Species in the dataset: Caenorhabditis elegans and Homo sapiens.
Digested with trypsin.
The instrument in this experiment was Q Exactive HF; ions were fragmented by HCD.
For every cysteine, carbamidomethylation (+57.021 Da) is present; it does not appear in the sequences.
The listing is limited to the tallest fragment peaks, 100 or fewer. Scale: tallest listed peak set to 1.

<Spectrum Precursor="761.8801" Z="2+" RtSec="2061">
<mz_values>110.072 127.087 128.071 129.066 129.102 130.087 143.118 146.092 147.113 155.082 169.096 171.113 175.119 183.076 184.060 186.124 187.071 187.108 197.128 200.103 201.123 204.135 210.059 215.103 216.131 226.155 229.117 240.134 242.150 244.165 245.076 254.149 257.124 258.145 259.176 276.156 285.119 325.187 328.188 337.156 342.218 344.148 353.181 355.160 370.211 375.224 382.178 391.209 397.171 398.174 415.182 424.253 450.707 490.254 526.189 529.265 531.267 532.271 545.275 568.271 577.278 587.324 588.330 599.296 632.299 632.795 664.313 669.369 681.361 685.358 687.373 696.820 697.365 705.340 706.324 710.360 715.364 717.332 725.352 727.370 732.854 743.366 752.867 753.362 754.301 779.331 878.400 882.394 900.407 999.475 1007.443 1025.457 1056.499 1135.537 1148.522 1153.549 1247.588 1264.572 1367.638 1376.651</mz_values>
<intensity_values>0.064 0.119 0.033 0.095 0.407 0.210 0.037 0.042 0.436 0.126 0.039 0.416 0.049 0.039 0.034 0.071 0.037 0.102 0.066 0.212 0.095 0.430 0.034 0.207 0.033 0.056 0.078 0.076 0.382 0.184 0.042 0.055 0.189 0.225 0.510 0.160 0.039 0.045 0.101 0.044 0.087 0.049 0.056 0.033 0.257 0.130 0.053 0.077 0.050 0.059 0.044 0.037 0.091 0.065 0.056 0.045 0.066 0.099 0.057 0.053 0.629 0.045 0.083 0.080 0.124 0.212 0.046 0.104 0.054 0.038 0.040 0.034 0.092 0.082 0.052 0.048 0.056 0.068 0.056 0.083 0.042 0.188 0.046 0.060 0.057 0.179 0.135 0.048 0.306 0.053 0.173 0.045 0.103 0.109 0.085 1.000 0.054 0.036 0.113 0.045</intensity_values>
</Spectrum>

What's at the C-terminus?
Lysine [K].

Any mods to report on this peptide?
No.

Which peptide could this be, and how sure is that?
LGAQPGVHGSEDVEK
Posterior probability: 0.99
Other candidates: none in contention

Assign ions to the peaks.
110.072 -> Imm-H | 127.087 -> PG-CO internal | 129.066 -> GA internal | 129.102 -> y1-H2O | 130.087 -> y1-NH3 | 143.118 -> a2 | 147.113 -> y1 | 155.082 -> PG internal | 171.113 -> b2 | 187.108 -> DV-CO internal | 200.103 -> AQ internal | 201.123 -> VE-CO internal | 215.103 -> DV internal | 229.117 -> VE internal | 242.150 -> b3 | 245.076 -> ED internal | 254.149 -> PGV internal | 257.124 -> GAQ internal | 258.145 -> y2-H2O | 276.156 -> y2 | 344.148 -> EDV internal | 353.181 -> b4-NH3 | 370.211 -> b4 | 375.224 -> y3 | 382.178 -> y7²⁺ | 391.209 -> PGVH internal | 450.707 -> y8²⁺ | 490.254 -> y4 | 568.271 -> y11-H2O²⁺ | 577.278 -> y11²⁺ | 632.299 -> y12-H2O²⁺ | 632.795 -> y12-NH3²⁺ | 696.820 -> y14-NH3²⁺ | 705.340 -> y14²⁺ | 706.324 -> y6 | 752.867 -> prec-H2O²⁺ | 753.362 -> prec-NH3²⁺ | 882.394 -> y8-H2O | 900.407 -> y8 | 999.475 -> y9 | 1056.499 -> y10 | 1135.537 -> y11-H2O | 1153.549 -> y11 | 1264.572 -> y12-NH3 | 1376.651 -> b14

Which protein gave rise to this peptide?
Uncharacterized protein C51G7.4 (C51G7.4, Q9N5W1, Caenorhabditis elegans), residues 31 to 45; the same sequence is also encoded elsewhere (other genes: 1).